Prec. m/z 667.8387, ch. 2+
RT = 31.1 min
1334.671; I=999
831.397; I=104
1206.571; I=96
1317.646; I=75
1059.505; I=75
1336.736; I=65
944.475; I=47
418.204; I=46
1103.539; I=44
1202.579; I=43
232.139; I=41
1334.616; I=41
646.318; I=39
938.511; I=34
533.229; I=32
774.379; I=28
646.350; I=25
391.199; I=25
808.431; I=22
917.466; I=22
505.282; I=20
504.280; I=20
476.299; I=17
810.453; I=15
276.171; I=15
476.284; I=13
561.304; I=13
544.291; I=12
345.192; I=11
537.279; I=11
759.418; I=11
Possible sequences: {"KFDLGQIDADGR": "99%"}
Mods: none
Error: +0.2 ppm
Share of listed intensity explained: 81%
Cleavages seen: 9 of 11
Protein match: DnaJ-class molecular chaperone (CCNA_02860, A0A0H3CBN0)
Protein positions: 64-75
Species: Caulobacter vibrioides
Order not shown by the fragments: A9-D10, G11-R12
Annotated peaks: {"y2": 232.14, "y4": 418.20, "y5": 533.23, "y6": 646.32, "y7": 774.38, "y8": 831.40, "y9": 944.48, "y10": 1059.51, "y11": 1206.57, "b2": 276.17, "b3": 391.20, "b4": 504.28, "b5": 561.30, "b8": 917.47, "b10": 1103.54, "a4": 476.28, "prec": 1334.67}

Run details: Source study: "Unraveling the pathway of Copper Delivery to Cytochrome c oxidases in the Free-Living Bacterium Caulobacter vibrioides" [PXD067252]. Origin (species): Caulobacter vibrioides NA1000. Conditions of this sample: strain: NA1000; material: whole cells. The peptides result from digestion with trypsin. The instrument in this experiment was timsTOF Pro.